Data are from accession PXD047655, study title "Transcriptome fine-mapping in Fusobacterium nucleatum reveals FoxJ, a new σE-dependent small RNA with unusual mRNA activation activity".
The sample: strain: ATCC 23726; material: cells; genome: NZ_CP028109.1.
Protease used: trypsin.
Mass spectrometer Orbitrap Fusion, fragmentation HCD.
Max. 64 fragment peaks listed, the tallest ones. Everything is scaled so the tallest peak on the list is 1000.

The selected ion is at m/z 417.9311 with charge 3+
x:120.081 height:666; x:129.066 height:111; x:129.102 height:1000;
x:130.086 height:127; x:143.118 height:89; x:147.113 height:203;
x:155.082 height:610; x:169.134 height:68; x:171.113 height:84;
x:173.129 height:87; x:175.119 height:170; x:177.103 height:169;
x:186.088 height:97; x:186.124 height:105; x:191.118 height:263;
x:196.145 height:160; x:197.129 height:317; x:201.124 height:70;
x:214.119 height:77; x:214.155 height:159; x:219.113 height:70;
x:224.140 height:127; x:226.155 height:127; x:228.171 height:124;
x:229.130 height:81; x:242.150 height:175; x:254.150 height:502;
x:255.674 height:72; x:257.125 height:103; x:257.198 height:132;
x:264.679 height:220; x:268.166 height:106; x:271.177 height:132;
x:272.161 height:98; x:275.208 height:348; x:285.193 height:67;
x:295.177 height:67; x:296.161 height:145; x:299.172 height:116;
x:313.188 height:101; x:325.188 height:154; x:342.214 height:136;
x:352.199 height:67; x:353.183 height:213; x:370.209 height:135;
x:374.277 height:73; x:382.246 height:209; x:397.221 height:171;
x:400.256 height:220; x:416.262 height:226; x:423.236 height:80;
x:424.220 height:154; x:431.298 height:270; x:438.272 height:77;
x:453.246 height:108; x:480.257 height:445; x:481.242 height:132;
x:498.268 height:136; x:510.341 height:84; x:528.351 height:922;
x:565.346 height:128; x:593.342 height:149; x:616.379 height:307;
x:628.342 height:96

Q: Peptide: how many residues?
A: Length: 13 residues.

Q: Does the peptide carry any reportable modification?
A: None to report.

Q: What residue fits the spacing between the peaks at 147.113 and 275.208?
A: For a gap of 128.095, the match is lysine (K), with residue mass 128.095.

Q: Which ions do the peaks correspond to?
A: y1-H2O 129.102; y5 528.351; internal PGV 254.150; b6-H2O 480.257; y2 275.208; y4 431.298; y5++ 264.679; b4-NH3 353.183; internal PGVK 382.246; y1 147.113; b2 242.150; a2 214.155; b5-NH3 424.220; b7-H2O 593.342; b3-NH3 296.161; b6 498.268; a4 342.214; b4 370.209; y2-H2O 257.198; b6-NH3 481.242; b2-H2O 224.140; y1-NH3 130.086; internal GAGL 299.172; internal IPG 268.166; internal AGAG 257.125; b3 313.188; internal GAG 186.088; b5-H2O 423.236; y3 374.277; b3-H2O 295.177; a3 285.193; b4-H2O 352.199

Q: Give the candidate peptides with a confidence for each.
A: QLAGAGLIPGVKK (99%)

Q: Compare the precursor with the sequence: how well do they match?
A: Error +0.3 ppm vs. calculated m/z 417.9310.

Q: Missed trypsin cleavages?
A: Uncut after K12; total 1.

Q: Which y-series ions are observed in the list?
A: y1, y2, y3, y4 and y5.